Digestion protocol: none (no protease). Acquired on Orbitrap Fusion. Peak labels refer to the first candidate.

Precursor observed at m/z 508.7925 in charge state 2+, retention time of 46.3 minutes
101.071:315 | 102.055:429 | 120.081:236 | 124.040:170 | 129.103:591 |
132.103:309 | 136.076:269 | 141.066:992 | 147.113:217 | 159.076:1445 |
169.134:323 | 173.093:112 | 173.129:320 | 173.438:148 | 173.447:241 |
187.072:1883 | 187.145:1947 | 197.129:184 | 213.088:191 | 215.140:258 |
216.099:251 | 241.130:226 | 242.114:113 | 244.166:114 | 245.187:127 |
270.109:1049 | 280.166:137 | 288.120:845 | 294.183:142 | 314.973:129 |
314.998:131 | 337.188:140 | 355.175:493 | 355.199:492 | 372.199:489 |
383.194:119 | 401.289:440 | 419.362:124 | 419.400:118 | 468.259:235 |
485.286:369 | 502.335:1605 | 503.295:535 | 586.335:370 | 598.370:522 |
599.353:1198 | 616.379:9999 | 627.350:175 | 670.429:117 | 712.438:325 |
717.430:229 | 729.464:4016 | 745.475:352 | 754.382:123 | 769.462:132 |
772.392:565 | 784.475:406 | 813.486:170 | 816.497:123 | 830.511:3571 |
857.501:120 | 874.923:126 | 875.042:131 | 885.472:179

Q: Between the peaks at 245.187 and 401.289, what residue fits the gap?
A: Delta = 156.102; match: arginine (R) (residue mass 156.101).

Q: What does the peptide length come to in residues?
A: It has 9 residues.

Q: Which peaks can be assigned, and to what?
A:
- 102.055: Imm-E
- 132.103: y1
- 159.076: a2
- 187.072: b2
- 187.145: int TI-28
- 197.129: int TI-18
- 215.140: int TI
- 216.099: int NT
- 245.187: y2
- 270.109: b3-18
- 288.120: b3
- 372.199: int NTR
- 383.194: b4-18
- 401.289: y3
- 485.286: int INTR
- 502.335: y4
- 598.370: y5-18
- 599.353: y5-17
- 616.379: y5
- 712.438: y6-17
- 729.464: y6
- 754.382: b7-18
- 772.392: b7
- 813.486: y7-17
- 830.511: y7
- 885.472: b8

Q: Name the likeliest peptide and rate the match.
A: {"GETINTRLI": "high, 99%"}

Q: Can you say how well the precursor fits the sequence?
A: By calculation the m/z is 508.7904, which means an error of +4.2 ppm.

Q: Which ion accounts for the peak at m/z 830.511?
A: m/z 830.511 is due to y7, that is, the last 7 residues (TINTRLI), charge 1+.